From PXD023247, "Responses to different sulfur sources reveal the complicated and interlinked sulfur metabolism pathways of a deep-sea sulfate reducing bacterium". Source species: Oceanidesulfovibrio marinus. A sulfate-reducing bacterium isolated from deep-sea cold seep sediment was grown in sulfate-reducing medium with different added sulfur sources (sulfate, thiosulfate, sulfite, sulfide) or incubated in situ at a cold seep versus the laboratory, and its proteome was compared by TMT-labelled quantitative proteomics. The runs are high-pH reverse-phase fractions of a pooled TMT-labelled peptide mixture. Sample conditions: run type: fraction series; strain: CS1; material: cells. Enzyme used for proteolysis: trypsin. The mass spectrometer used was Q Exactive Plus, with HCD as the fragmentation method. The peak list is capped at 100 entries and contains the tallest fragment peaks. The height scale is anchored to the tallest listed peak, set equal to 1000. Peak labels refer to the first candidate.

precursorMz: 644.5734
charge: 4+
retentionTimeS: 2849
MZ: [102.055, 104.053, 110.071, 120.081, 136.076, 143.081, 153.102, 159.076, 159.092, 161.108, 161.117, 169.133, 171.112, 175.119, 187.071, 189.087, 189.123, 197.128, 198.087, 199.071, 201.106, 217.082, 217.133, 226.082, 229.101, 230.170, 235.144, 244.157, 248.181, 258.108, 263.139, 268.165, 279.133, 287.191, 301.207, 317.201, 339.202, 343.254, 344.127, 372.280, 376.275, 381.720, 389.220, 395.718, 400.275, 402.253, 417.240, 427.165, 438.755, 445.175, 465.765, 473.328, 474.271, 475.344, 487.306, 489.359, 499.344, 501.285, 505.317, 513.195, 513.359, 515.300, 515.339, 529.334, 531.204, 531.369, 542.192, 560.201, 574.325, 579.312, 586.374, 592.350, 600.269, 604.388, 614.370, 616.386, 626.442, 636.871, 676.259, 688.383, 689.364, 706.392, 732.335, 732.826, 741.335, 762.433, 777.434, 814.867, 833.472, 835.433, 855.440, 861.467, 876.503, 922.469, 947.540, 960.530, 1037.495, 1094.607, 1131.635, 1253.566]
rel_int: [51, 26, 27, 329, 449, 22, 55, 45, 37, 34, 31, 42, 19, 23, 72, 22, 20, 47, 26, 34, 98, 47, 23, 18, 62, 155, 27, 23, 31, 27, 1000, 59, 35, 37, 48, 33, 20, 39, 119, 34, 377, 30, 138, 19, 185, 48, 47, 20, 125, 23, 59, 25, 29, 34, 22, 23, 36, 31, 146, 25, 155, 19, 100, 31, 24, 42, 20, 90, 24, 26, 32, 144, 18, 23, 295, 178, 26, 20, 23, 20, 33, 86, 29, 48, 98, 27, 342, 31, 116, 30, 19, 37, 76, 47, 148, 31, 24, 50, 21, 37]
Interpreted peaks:
m/z 102.055: immonium E
m/z 104.053: immonium M
m/z 120.081: immonium F
m/z 136.076: immonium Y
m/z 171.112: int. VA
m/z 189.087: int. DT-CO
m/z 199.071: int. DT-H2O
m/z 201.106: int. PM-CO
m/z 217.082: int. DT
m/z 229.101: int. PM
m/z 230.170: whole tag
m/z 235.144: int. YV-CO
m/z 244.157: y2-H2O²⁺
m/z 263.139: int. YV
m/z 317.201: b1
m/z 344.127: int. PMD
m/z 376.275: y1
m/z 445.175: int. PMDT
m/z 487.306: y2-H2O
m/z 501.285: b3
m/z 505.317: y2
m/z 560.201: int. PMDTD
m/z 586.374: a4
m/z 592.350: y3
m/z 614.370: b4
m/z 688.383: y4-H2O
m/z 689.364: y4-NH3
m/z 706.392: y4
m/z 732.335: y11-H2O²⁺
m/z 732.826: y11-NH3²⁺
m/z 741.335: y11²⁺
m/z 777.434: b5
m/z 814.867: y12²⁺
m/z 835.433: y5
m/z 876.503: b6
m/z 922.469: y6
m/z 947.540: b7
m/z 1037.495: y7
m/z 1094.607: b8
m/z 1253.566: y9
Rank 1: (+229.16)-SPSIYVAFPMDTDSENSEK(+229.16), probability 0.99
Elemental formula: C107[13C]8H177N23[15N]2O39S | Theoretical neutral mass: 2574.2565 Da | Explained intensity: 64% | Backbone bonds with an ion: 15 of 18 | Source protein: Isoleucine--tRNA ligase (ileS, A0A6P1ZMJ1) | Protein's organism: Oceanidesulfovibrio marinus | Measured neutral mass: 2574.264 Da | Residues the ladder does not order: P2-S3, P9-M10, D11-T12